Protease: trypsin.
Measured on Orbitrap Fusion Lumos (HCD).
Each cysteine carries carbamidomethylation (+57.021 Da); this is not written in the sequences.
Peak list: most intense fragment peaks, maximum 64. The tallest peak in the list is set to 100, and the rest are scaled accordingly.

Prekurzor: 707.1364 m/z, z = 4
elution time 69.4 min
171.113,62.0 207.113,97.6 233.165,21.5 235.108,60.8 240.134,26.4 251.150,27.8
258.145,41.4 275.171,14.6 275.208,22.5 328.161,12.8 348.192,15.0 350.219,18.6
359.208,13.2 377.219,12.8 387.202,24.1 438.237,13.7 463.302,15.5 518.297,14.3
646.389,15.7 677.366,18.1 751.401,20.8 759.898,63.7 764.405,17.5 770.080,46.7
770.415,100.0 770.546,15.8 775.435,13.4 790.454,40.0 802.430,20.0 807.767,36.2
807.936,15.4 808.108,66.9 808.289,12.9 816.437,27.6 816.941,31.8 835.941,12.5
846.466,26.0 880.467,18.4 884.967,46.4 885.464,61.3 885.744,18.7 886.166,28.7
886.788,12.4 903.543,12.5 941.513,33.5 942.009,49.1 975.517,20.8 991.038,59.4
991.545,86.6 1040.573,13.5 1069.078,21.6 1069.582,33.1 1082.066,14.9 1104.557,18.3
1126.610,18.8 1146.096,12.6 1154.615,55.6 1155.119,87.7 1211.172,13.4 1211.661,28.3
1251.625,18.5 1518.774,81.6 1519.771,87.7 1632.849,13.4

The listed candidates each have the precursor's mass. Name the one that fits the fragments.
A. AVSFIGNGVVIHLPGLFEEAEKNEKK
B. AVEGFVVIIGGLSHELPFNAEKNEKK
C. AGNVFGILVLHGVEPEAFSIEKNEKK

Candidate A, AVSFIGNGVVIHLPGLFEEAEKNEKK. Per candidate, the matched b and y ions number 24 for A, 11 for B and 10 for C.

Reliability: 0.99
Marked peaks: {"b2": 171.113, "internal SF-CO": 207.113, "internal SF": 235.108, "b3-H2O": 240.134, "internal IH": 251.150, "b3": 258.145, "y2": 275.208, "internal GNGV": 328.161, "internal SFI": 348.192, "internal VIH": 350.219, "b4-H2O": 387.202, "internal VIHL": 463.302, "b5": 518.297, "y5": 646.389, "y13^2": 759.898, "b22^3": 770.080, "b22^3 M+1": 770.415, "y6": 775.435, "y22^3": 807.767, "y14-NH3^2": 807.936, "b23^3": 808.108, "y14^2": 816.437, "y14^2 M+1": 816.941, "y7": 846.466, "y15^2": 884.967, "y15^2 M+1": 885.464, "y16^2": 941.513, "y16^2 M+1": 942.009, "y8": 975.517, "y17^2": 991.038, "y17^2 M+1": 991.545, "y18^2": 1040.573, "y19^2": 1069.078, "y19^2 M+1": 1069.582, "b21-NH3^2": 1082.066, "y9": 1104.557, "b22-NH3^2": 1146.096, "b22^2": 1154.615, "b22^2 M+1": 1155.119, "y22^2": 1211.172, "b23^2": 1211.661, "y10": 1251.625, "y13": 1518.774, "y13 M+1": 1519.771}